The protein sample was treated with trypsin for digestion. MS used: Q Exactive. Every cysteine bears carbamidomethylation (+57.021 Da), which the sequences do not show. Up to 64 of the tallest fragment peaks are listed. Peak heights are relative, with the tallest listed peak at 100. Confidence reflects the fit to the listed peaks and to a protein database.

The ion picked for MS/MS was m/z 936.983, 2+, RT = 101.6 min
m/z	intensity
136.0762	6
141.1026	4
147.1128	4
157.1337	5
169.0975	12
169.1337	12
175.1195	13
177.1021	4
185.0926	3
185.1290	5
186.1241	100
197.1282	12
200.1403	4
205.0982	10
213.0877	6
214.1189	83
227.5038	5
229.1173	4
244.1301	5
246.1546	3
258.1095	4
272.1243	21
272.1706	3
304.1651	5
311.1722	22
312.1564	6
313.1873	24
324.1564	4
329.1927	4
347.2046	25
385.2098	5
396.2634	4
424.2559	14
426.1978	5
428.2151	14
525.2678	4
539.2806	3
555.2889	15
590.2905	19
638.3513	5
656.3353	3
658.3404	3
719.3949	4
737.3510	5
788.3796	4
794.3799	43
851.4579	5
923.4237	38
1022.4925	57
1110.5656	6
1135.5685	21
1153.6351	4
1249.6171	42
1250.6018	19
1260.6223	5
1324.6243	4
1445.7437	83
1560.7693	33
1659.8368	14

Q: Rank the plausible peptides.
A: NVVDPVNIVEGFGADTAR
Conf.: 90%

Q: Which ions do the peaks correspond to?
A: y1 (175.1195); y2 (246.1546); y3 (347.2046); y6 (590.2905); y8 (794.3799); y9 (923.4237); y10 (1022.4925); y11 (1135.5685); y12 (1249.6171); y14 (1445.7437); y15 (1560.7693); y16 (1659.8368); b2 (214.1189); b3 (313.1873); b4 (428.2151); b5 (525.2678); b8 (851.4579); y3-H2O (329.1927); a2 (186.1241); internal PV-CO (169.1337); internal GF-CO (177.1021); internal DP-CO (185.0926); internal PV (197.1282); internal GF (205.0982); internal DP (213.0877); internal VE (229.1173); internal PVN (311.1722); internal VDP (312.1564); internal PVNI (424.2559); internal DPVN (426.1978)

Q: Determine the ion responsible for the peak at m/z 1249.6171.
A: The identity of the m/z 1249.6171 peak is y12: the last 12 residues (NIVEGFGADTAR), charge 1+.

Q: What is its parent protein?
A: Leucine--tRNA ligase (leuS, A1B5Q5), residues 628 to 645.